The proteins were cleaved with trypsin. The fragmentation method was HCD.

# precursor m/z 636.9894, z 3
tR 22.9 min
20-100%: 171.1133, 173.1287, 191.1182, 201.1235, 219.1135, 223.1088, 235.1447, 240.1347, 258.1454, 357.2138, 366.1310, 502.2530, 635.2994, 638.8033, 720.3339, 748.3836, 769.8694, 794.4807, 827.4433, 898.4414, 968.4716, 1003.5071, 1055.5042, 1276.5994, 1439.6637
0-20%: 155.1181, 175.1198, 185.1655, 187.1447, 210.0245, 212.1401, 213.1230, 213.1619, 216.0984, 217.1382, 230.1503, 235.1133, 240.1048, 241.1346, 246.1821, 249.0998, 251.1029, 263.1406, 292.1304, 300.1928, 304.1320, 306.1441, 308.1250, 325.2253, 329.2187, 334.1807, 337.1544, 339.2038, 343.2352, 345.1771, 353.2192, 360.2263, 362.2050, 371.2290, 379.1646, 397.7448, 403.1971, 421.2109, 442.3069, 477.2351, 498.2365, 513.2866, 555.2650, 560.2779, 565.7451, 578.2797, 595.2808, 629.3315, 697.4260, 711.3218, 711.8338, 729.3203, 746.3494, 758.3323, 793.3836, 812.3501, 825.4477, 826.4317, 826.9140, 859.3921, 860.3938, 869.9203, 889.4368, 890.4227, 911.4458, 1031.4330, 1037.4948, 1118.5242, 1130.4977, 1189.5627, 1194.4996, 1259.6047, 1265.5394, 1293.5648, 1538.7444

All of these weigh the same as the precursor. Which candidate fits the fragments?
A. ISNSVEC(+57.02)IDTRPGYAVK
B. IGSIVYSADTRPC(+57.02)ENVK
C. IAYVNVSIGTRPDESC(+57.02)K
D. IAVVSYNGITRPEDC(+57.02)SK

Candidate B, IGSIVYSADTRPC(+57.02)ENVK. Compare the matched b and y ions: 3 for A, 19 for B, 1 for C and 5 for D.

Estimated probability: 99%
Ion assignments:
* 246.1821 = y2
* 360.2263 = y3
* 746.3494 = y6
* 1003.5071 = y8
* 502.2530 = y8 2+
* 1118.5242 = y9
* 1189.5627 = y10
* 595.2808 = y10 2+
* 1276.5994 = y11
* 638.8033 = y11 2+
* 1439.6637 = y12
* 720.3339 = y12 2+
* 1538.7444 = y13
* 769.8694 = y13 2+
* 869.9203 = y15 2+
* 898.4414 = y16 2+
* 171.1133 = b2
* 258.1454 = b3
* 371.2290 = b4
* 729.3203 = y6-NH3
* 711.3218 = y12-H2O 2+
* 889.4368 = y16-H2O 2+
* 240.1347 = b3-H2O
* 353.2192 = b4-H2O
* 230.1503 = a3
* 343.2352 = a4
* 173.1287 = internal SI-CO
* 185.1655 = internal IV-CO
* 201.1235 = internal SI
* 213.1619 = internal IV
* 223.1088 = internal YS-CO
* 235.1447 = internal VY-CO
* 251.1029 = internal YS
* 263.1406 = internal VY
* 300.1928 = internal SIV
* 357.2138 = internal GSIV
* 421.2109 = internal VYSA